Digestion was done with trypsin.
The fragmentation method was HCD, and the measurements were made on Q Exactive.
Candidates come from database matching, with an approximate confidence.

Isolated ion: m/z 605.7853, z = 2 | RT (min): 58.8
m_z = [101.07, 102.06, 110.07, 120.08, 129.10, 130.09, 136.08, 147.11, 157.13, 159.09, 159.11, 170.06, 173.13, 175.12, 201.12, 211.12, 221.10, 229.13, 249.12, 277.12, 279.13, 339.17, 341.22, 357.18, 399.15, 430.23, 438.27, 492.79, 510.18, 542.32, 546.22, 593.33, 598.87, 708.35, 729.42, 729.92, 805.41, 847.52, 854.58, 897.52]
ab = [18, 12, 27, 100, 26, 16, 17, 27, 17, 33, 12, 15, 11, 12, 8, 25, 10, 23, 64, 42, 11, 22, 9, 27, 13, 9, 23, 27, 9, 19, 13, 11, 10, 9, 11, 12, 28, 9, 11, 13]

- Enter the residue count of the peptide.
  The peptide has 10 residues.

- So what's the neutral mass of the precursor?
  Subtract 1.00728 from the m/z and multiply the result by 2: 1209.556 Da.

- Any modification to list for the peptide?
  Modifications to report: none.

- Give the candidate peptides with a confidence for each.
  FEEPDADFIK (0.99)

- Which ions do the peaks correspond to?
  m/z 102.06: immonium E
m/z 120.08: immonium F
m/z 129.10: y1-18
m/z 130.09: y1-17
m/z 147.11: y1
m/z 249.12: a2
m/z 277.12: b2
m/z 399.15: int. PDAD
m/z 546.22: int. PDADF
m/z 593.33: y5
m/z 708.35: y6
m/z 805.41: y7